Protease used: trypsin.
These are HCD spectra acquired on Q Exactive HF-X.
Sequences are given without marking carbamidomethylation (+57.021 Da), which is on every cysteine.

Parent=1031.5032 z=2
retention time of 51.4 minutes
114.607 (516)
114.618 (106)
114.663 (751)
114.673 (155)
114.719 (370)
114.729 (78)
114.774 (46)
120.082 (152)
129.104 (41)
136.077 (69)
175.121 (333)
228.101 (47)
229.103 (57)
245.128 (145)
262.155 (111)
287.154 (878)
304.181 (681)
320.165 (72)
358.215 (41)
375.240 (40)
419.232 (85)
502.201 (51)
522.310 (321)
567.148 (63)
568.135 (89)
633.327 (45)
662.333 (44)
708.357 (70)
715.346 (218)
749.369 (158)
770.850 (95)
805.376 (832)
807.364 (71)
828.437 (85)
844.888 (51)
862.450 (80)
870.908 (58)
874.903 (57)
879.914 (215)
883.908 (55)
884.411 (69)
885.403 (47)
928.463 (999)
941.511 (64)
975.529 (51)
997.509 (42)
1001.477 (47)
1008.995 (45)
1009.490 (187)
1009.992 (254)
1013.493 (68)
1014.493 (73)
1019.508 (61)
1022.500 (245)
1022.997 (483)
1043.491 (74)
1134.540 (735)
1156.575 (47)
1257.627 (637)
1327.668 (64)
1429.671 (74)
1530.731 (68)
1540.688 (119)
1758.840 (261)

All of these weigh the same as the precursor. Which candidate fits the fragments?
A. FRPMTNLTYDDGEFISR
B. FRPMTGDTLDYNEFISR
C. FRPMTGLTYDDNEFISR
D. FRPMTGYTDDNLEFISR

B, namely FRPMTGDTLDYNEFISR.

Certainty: very high
Ion assignments: 120.08 imm. F; 136.08 imm. Y; 175.12 y1; 229.10 PM internal; 245.13 y2-17; 262.16 y2; 287.15 b2-17; 304.18 b2; 358.22 y3-17; 375.24 y3; 502.20 PMTGD internal; 522.31 y4; 633.33 b5; 715.35 y12(2+); 770.85 b13(2+); 805.38 b7; 870.91 y15-18(2+); 879.91 y15(2+); 928.46 y7; 1019.51 b9; 1022.50 parent-18(2+); 1023.00 parent-17(2+); 1043.49 y8; 1134.54 b10; 1156.58 y9; 1257.63 y10; 1429.67 y12; 1530.73 y13; 1540.69 b13; 1758.84 y15